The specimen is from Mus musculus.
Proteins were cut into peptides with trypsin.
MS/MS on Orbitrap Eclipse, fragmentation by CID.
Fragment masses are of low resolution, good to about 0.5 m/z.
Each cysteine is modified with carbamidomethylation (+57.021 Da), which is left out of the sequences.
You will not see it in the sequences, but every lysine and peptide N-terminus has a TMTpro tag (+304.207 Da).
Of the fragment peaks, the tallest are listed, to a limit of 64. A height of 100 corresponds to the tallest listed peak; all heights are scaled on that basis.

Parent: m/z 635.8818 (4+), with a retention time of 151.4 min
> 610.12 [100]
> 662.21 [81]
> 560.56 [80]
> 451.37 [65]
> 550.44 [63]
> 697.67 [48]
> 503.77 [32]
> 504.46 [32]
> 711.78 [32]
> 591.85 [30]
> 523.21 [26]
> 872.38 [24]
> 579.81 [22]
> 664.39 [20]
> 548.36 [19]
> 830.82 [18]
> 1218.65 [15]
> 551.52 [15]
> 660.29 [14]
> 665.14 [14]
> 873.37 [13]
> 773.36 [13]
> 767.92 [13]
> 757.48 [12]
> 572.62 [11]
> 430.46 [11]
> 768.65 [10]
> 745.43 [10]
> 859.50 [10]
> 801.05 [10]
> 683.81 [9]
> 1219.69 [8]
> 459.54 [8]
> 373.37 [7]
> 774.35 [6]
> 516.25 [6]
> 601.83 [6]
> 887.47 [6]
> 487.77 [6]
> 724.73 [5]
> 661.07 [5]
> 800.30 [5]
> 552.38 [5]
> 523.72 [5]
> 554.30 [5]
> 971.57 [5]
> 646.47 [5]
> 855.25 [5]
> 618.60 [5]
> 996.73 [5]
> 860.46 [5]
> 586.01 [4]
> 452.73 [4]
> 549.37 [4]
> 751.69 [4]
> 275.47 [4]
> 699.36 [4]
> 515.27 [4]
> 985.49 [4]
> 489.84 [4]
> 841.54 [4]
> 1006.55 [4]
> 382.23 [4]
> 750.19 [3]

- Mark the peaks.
  y1 +K: 451.37
y2 +V: 550.44
y9^2: 662.21
y10^2 +V: 711.78
y11^2 +L: 767.92
b4: 745.43
b5 +N: 859.50
b5^2: 430.46
b6 +F: 1006.55
b7^2 +L: 560.56
b8 +V: 1218.65
b8^2: 610.12
a3: 618.60
y2 isotope: 551.52
b5 isotope: 860.46
b8 isotope: 1219.69

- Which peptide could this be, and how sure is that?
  {"IEVVNFLVPNAVYDIVK": "99%"}

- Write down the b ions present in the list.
  b4, b5, b6, b7 and b8.

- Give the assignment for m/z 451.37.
  The peak at m/z 451.37 is the ion y1, which here means the last residue (K), charge 1+.

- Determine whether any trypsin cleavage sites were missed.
  No missed sites.

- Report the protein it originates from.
  Erlin-2 (Erlin2, Q8BFZ9), residues 89 to 105.